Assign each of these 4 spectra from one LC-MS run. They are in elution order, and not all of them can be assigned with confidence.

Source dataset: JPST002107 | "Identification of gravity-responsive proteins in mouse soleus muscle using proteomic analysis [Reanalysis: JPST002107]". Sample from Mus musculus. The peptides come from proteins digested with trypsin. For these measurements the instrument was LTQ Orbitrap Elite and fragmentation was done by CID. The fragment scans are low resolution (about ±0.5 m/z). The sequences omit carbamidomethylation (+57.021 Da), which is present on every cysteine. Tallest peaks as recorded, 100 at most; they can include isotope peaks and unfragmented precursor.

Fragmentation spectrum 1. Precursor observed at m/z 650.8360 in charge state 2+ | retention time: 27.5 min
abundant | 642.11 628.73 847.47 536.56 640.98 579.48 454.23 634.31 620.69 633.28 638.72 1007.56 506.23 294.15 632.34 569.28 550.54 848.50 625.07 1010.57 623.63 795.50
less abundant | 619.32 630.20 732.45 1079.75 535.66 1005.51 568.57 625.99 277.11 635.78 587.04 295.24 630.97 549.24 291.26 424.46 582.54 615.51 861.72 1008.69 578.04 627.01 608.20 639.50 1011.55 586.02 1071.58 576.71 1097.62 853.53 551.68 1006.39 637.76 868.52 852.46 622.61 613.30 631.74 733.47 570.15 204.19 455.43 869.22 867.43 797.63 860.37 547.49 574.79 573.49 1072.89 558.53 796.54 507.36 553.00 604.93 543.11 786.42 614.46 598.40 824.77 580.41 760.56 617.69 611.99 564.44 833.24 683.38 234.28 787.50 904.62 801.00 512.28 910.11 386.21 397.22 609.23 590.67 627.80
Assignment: none found

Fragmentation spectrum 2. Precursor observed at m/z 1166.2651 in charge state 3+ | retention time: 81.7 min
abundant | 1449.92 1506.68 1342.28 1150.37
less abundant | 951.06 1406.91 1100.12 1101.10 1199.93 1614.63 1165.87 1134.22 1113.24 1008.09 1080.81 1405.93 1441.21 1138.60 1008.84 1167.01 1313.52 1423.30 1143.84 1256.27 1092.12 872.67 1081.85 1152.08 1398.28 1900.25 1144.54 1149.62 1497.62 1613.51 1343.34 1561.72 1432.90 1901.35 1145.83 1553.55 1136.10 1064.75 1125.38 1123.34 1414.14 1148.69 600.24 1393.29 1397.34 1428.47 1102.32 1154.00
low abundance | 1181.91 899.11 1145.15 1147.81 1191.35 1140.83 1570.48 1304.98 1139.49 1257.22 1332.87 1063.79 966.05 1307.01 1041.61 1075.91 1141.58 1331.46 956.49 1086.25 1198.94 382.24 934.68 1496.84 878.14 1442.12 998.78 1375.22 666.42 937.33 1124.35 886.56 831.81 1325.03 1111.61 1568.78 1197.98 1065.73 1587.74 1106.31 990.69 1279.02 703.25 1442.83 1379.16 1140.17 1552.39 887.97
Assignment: AAQSQLSQGDLVVAIDGVN[+0.9840]TDTMTHLEAQNKIK
Est. probability: 35%
Competing matches: AAQSQLSQGDLVVAIDGVNTDTMTHLEAQN[+0.9840]KIK [30%]; AAQSQLSQGDLVVAIDGVNTDTMTHLEAQ[+0.9840]NKIK [5%]
The peaks do not settle the modification site.
Assigned peaks (first sequence): 1080.81 y9, 951.06 y17²⁺, 1150.37 y21²⁺, 1256.27 y23²⁺, 1313.52 y24²⁺, 1342.28 y25²⁺, 1405.93 y26²⁺, 1449.92 y27²⁺, 1506.68 y28²⁺, 1570.48 y29²⁺, 934.68 b19²⁺, 1113.24 y31-H2O³⁺ or y31-NH3³⁺, 1199.93 y22²⁺ or b24-H2O²⁺, 1441.21 y27-NH3²⁺ or y27-H2O²⁺, 1081.85 y9 M+1

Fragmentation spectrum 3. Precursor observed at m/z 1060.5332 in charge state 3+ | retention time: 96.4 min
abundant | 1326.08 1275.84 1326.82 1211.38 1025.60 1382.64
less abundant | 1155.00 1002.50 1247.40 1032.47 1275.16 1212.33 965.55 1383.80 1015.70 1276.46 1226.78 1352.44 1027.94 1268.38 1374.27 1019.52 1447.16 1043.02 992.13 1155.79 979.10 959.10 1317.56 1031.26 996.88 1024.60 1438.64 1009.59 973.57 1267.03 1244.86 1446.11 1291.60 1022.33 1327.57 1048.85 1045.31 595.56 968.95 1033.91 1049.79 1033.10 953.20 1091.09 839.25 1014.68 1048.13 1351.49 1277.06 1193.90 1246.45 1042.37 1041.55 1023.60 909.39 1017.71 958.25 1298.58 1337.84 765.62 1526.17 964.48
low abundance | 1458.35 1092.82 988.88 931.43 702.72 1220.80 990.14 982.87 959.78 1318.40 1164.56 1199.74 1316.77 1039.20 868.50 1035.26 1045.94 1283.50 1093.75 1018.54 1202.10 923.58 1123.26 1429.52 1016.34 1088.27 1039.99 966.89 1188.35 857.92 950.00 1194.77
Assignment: SSIQITGALEDQMNQLKQYEHNIIN[+0.9840]YK
Est. probability: 40%
Competing matches: SSIQITGALEDQMNQLKQYEHN[+0.9840]IINYK [40%]
The peaks do not settle the modification site.
Assigned peaks (first sequence): 1033.10 y16²⁺, 1155.00 y18²⁺, 1211.38 y19²⁺, 1247.40 y20²⁺, 1275.84 y21²⁺, 1326.08 y22²⁺, 1382.64 y23²⁺, 1447.16 y24²⁺

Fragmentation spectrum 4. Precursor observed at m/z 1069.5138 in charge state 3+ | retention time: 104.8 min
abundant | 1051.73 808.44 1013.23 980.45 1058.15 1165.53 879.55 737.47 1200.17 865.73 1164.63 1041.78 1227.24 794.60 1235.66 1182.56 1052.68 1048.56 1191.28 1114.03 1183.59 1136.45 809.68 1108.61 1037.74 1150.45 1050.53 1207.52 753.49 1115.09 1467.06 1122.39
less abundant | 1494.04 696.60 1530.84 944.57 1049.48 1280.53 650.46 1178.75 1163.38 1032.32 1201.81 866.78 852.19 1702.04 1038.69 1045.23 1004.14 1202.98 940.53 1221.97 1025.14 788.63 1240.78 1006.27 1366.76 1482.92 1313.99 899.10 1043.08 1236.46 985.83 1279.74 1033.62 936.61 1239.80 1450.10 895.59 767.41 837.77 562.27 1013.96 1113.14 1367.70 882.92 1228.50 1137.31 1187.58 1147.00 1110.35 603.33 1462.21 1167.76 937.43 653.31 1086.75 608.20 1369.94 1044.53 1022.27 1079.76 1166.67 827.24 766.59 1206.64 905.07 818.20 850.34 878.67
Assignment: no confident match